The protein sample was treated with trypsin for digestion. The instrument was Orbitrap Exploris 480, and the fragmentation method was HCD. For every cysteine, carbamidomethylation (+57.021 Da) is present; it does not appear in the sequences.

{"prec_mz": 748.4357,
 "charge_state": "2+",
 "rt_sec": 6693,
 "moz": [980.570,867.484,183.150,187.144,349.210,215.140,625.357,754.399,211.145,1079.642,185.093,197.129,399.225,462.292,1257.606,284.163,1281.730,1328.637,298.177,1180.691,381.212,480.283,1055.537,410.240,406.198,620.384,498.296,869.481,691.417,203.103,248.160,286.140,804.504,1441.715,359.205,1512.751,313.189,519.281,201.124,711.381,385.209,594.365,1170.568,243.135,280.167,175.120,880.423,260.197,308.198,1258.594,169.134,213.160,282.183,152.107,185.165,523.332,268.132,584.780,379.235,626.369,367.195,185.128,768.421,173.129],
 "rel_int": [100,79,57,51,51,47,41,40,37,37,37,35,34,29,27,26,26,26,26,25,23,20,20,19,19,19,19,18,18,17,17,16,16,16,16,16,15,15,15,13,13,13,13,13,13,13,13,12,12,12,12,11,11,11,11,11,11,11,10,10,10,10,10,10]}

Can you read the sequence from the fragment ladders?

The 2+ precursor ion, m/z 748.4357, has neutral mass 1494.857 Da.

y series read C-terminus first; origin at water plus a proton (19.018):
y2 248.160: +229.142 = a gap consistent with K + T
y3 349.210: +101.050 = T
y4 462.292: +113.082 = L/I
y5 625.357: +163.065 = Y
y6 754.399: +129.042 = E
y7 867.484: +113.085 = L/I
y8 980.570: +113.086 = L/I
y9 1079.642: +99.072 = V
y10 1180.691: +101.049 = T
y11 1281.730: +101.039 = T
What remains between the final y ion and the whole peptide (MH+)? 214.13 = a gap consistent with L/I + T

Reading, N- to C-terminus: <gap 214.13>TTVLLEYLT<gap 229.142> (unresolved stretches are given as masses). Read L as L or I.

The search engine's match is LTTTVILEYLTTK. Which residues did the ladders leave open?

LT accounts for the 214.13 gap (calc. 214.132).
TK accounts for the 229.142 gap (calc. 229.143).
The peptide's calculated mass is 1494.855 Da.

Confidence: 0.99
Peak identities:
- int TV-28, 173.129
- int TT-18, 185.093
- int VI-28, 185.165
- a2, 187.144
- b2-18, 197.129
- int TV, 201.124
- int TT, 203.103
- int VI, 213.160
- b2, 215.140
- int LE, 243.135
- y2, 248.160
- b3-18, 298.177
- y3, 349.210
- b4-18, 399.225
- int LEY, 406.198
- y4, 462.292
- b5-18, 498.296
- int ILEY, 519.281
- y5, 625.357
- y6, 754.399
- y7, 867.484
- y8, 980.570
- y9, 1079.642
- y10, 1180.691
- y11, 1281.730